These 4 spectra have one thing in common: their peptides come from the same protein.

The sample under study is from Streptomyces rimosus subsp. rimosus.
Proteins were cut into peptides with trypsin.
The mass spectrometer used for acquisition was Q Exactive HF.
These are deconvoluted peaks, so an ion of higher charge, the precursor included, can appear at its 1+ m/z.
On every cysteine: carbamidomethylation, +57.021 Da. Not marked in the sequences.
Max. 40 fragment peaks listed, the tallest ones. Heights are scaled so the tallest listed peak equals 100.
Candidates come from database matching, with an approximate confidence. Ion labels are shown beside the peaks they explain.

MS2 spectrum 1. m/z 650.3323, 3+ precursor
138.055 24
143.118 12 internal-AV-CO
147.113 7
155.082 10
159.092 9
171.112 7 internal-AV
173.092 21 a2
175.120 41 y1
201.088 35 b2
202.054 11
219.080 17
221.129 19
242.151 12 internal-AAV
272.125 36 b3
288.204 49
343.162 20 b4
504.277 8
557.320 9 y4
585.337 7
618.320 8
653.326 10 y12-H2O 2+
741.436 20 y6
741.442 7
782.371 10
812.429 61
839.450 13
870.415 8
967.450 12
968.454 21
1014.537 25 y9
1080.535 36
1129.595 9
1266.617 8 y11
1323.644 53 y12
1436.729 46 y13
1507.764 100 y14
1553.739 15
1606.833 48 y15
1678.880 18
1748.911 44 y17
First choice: AEAAVALGHDSADAIPERR (prob. 0.99)

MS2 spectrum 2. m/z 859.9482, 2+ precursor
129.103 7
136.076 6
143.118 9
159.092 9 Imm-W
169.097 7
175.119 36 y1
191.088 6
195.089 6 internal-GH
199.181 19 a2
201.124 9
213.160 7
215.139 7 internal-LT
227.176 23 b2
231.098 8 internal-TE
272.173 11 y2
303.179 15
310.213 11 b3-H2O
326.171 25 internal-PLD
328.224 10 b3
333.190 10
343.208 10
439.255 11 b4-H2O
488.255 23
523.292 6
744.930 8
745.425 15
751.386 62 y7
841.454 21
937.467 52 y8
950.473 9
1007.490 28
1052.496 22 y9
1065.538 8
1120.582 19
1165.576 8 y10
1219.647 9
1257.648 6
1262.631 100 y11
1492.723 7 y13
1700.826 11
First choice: LLTEPLDWPSTGHPR (prob. 0.99)

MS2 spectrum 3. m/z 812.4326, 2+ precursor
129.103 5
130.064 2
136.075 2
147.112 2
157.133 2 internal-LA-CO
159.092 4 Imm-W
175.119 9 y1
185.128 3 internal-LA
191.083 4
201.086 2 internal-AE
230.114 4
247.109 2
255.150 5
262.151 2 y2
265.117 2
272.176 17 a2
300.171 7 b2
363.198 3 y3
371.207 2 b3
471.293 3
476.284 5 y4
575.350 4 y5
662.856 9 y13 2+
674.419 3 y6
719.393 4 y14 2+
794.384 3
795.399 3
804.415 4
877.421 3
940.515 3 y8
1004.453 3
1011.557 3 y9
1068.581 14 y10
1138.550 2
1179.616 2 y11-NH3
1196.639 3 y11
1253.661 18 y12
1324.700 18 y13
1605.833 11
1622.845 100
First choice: WLAGQGAEHVVLTSR (prob. 0.99)

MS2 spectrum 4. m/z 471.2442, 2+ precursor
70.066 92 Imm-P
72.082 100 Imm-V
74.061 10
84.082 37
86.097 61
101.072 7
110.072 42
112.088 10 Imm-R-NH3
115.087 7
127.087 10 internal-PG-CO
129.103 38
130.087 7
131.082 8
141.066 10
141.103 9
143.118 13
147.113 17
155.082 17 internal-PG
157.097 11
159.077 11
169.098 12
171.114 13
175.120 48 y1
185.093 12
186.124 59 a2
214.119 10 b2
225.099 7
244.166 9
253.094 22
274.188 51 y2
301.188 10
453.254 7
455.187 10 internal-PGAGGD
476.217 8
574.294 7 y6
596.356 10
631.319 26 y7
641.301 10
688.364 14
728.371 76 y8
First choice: NVPGAGGDVR (prob. 0.99)

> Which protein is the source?
Erythronolide synthase, modules 1 and 2 (eryA4, A0ABY3YT70).